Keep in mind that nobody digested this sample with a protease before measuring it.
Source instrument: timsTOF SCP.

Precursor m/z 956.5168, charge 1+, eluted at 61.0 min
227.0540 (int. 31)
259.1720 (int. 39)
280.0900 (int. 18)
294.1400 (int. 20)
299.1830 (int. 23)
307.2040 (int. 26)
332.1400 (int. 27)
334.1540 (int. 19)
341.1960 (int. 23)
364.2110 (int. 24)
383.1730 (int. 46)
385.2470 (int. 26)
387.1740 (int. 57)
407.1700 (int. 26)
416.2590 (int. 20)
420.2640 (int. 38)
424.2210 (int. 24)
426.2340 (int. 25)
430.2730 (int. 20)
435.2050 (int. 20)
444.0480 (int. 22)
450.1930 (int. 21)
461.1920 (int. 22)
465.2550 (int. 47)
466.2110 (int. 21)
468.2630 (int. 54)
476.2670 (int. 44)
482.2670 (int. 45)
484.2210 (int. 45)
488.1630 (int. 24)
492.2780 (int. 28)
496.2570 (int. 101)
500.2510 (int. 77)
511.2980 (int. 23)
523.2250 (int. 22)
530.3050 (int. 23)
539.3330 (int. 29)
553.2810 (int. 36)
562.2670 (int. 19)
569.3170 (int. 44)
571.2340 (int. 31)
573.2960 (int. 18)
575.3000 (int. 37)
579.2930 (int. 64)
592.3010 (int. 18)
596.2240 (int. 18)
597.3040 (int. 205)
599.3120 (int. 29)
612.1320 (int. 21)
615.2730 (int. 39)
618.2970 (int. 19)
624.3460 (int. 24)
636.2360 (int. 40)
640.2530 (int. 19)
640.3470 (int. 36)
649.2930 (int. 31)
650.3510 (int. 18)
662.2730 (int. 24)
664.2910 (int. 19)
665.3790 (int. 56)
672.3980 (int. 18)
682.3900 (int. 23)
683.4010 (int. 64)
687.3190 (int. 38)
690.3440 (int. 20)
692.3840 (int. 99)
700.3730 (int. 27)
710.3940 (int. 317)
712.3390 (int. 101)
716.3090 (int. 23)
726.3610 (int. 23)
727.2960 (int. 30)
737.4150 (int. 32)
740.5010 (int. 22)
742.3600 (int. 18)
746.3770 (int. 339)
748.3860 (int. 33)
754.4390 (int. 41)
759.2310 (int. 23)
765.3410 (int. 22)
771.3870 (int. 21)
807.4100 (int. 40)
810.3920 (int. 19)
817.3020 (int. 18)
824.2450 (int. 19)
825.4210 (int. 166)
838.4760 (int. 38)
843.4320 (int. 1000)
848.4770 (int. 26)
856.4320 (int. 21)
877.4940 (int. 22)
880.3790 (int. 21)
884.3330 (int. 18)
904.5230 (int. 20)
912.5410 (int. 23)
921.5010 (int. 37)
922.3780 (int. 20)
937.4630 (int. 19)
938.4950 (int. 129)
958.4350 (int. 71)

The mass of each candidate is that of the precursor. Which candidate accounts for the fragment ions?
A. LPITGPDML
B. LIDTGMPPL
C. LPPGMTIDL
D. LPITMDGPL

C, that is, LPPGMTIDL.

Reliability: firm, 99%
Peak labels: 383.1730 = internal PPGM, 387.1740 = internal PGMT, 468.2630 = a5, 484.2210 = internal PPGMT, 496.2570 = b5, 500.2510 = internal PGMTI, 569.3170 = a6, 579.2930 = b6-H2O, 592.3010 = y5, 597.3040 = b6, 615.2730 = internal PGMTID, 682.3900 = a7, 692.3840 = b7-H2O, 710.3940 = b7, 746.3770 = y7, 807.4100 = b8-H2O, 825.4210 = b8, 843.4320 = y8, 938.4950 = precursor-H2O